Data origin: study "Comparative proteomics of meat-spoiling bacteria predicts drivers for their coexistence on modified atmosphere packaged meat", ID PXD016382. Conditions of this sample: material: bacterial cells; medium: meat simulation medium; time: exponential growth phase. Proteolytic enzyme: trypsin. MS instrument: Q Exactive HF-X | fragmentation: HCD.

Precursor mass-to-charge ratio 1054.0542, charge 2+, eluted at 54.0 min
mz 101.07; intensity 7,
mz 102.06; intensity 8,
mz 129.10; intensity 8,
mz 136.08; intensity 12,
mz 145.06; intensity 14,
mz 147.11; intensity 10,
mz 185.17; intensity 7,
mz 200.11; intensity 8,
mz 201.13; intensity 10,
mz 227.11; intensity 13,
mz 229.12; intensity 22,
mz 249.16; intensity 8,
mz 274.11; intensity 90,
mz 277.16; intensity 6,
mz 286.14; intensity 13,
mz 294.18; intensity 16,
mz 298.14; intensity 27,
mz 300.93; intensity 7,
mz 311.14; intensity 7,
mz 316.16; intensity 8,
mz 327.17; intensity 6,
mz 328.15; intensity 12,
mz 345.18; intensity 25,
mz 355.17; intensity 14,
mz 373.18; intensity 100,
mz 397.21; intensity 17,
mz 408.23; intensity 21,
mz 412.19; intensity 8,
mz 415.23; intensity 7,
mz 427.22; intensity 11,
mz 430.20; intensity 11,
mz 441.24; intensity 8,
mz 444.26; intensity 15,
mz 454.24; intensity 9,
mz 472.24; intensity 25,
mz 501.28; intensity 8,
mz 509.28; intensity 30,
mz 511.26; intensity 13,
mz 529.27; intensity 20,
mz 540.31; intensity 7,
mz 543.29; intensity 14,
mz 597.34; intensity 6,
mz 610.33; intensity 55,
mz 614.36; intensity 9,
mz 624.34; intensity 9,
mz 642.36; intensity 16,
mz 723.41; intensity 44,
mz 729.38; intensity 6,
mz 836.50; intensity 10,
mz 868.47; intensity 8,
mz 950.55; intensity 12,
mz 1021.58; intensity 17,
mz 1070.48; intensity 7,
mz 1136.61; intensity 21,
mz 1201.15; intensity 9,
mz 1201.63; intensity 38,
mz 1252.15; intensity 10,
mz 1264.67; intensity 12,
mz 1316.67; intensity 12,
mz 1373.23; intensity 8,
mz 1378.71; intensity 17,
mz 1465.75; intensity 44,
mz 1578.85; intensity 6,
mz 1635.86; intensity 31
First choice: SGEVVGLSNQDANILTTNFK 99%
Modified residues: none
Chemical formula: C90H147N25O33
Precursor mass error: +16.4 ppm
Matched intensity: 71%
Backbone bonds with an ion: 18 of 19
Protein: Tyrosine-protein phosphatase (RAK27_10995, A0AAW9K7F6)
Position in protein: 32-51
Organism: Carnobacterium maltaromaticum
Measured neutral mass: 2106.094 Da
Explained peaks:
147.11 → y1 +K
294.18 → y2 +F
408.23 → y3 +N
509.28 → y4 +T
610.33 → y5 +T
723.41 → y6 +L
836.50 → y7 +I
950.55 → y8 +N
1021.58 → y9 +A
1136.61 → y10 +D
1264.67 → y11 +Q
1378.71 → y12 +N
1465.75 → y13 +S
1635.86 → y15 +GL
145.06 → b2 +SG
274.11 → b3 +E
373.18 → b4 +V
472.24 → b5 +V
529.27 → b6 +G
642.36 → b7 +L
729.38 → b8 +S
129.10 → y1-H2O
277.16 → y2-NH3
355.17 → b4-H2O
454.24 → b5-H2O
511.26 → b6-H2O
624.34 → b7-H2O
345.18 → a4
501.28 → a6
614.36 → a7
201.13 → int LS
229.12 → int EV
286.14 → int GEV
101.07 → immonium Q
102.06 → immonium E